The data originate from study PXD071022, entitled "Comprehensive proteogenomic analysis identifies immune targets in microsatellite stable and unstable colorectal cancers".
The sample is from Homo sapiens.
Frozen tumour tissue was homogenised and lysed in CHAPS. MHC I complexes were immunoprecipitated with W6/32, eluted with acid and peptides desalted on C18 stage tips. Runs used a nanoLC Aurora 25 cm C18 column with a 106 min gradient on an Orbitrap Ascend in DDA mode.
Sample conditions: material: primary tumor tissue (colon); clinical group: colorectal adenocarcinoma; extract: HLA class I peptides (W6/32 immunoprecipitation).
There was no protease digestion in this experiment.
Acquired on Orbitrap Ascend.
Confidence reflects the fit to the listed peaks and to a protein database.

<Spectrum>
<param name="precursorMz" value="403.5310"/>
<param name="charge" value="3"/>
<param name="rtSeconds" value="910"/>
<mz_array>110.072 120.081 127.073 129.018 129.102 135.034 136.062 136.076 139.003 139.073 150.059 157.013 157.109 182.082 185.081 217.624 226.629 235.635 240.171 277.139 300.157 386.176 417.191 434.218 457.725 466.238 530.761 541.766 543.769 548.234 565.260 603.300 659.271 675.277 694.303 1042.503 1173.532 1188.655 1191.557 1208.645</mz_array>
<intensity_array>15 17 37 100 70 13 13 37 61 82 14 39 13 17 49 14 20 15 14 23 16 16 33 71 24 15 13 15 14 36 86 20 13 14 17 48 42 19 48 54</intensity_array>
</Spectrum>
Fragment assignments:
150.059	y1 +M
434.218	y3 +RQ
565.260	y4 +M
694.303	y5 +E
129.102	b2^2+ +KK
466.238	b7^2+
417.191	y3-17
548.234	y4-17
240.171	b2-17
457.725	b7-17^2+
1042.503	b8-17
Plausible peptides:
1. KKEEEMRQM, probability 0.99
Chemical formula: C48H85N15O17S2
Error: +1.9 ppm
Cleavages seen: 6 of 8